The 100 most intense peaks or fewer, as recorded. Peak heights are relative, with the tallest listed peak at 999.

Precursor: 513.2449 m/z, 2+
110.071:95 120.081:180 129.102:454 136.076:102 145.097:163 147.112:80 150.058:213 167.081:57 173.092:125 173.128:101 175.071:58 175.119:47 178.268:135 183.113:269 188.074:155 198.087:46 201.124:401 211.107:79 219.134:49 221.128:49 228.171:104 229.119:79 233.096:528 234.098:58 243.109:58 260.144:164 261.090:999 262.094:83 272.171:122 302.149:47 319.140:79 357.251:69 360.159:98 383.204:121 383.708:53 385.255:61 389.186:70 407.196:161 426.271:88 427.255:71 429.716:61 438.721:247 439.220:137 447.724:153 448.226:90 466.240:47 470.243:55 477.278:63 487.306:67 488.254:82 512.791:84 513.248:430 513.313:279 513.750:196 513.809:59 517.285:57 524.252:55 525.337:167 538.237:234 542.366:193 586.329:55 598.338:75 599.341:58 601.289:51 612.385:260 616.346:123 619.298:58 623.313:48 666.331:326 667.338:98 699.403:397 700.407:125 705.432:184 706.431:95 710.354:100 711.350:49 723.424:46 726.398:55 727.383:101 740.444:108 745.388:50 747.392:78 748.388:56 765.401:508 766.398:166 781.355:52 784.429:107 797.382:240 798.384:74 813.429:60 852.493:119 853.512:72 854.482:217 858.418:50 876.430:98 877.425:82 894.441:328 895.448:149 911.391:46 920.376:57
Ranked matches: {"MEVKMKEM": 0.99}
Modified residues: none
Elemental formula: C42H76N10O13S3
Monoisotopic mass: 1024.4755 Da
Explained intensity: 45%
Source protein: THAP domain-containing protein 11 (THAP11, Q96EK4)
Protein positions: 271-278
Organism: Homo sapiens
Neutral mass: 1024.475 Da
Assigned peaks:
y_1 +M: 150.058
y_3 +KE: 407.196
y_4 +M: 538.237
y_5 +K: 666.331
y_6 +V: 765.401
y_6^2+: 383.204
y_7 +E: 894.441
y_7^2+: 447.724
b_2 +ME: 261.090
b_3 +V: 360.159
b_4 +K: 488.254
b_5 +M: 619.298
b_6 +K: 747.392
b_7 +E: 876.430
b_7^2+: 438.721
y_3-H2O: 389.186
b_4-H2O: 470.243
b_5-H2O: 601.289
b_7-H2O: 858.418
b_7-H2O^2+: 429.716
a_2: 233.096
precursor^2+: 513.248
internal VKMK: 487.306
a_2 iso1: 234.098
b_2 iso1: 262.094
y_6^2+ iso1: 383.708
b_7^2+ iso1: 439.220
y_7^2+ iso1: 448.226
precursor^2+ iso1: 513.750
y_5 iso1: 667.338
y_6 iso1: 766.398
b_7 iso1: 877.425
y_7 iso1: 895.448
Likely also present: TANQVQIPR/2 at m/z 513.79, with b_2 173.092, y_1 175.119, y_2 272.171, y_3 385.255, y_4 513.313, y_5 612.385, y_6 740.444, y_7 854.482

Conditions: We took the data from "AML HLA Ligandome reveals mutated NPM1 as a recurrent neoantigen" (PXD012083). Sample: Homo sapiens. Was there a digestion step? No, the peptides were measured without protease treatment. Peptide fragmentation: HCD.